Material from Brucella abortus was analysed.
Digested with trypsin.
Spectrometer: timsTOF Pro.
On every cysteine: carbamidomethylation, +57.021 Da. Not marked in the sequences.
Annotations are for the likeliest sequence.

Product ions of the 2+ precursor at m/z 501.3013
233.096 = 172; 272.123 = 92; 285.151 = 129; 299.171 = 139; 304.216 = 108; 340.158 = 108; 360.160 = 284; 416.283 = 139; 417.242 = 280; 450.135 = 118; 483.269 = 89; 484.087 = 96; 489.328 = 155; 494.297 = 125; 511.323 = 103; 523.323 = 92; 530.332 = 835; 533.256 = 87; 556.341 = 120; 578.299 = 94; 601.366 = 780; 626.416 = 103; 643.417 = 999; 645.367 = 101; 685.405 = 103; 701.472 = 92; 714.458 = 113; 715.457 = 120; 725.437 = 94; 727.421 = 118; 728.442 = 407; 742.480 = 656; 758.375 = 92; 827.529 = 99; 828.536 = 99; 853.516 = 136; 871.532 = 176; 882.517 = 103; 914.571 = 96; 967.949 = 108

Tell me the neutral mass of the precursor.
Neutral mass: 1000.588 Da; formula: (m/z − 1.00728) × 2.

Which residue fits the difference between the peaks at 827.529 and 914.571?
Subtraction gives 87.042, which matches the residue mass of serine (S) (87.032).

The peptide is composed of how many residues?
10 amino acid residues.

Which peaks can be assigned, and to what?
416.283 y4
601.366 y6
714.458 y7
827.529 y8
914.571 y9
828.536 y8 isotope

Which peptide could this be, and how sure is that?
1. SSLINALVGK (confidence 0.98)
Further peaks fit a co-eluting peptide: MEVILLER (2+, m/z 501.78): b3 360.160, y3 417.242, y4 530.332, y5 643.417, y6 742.480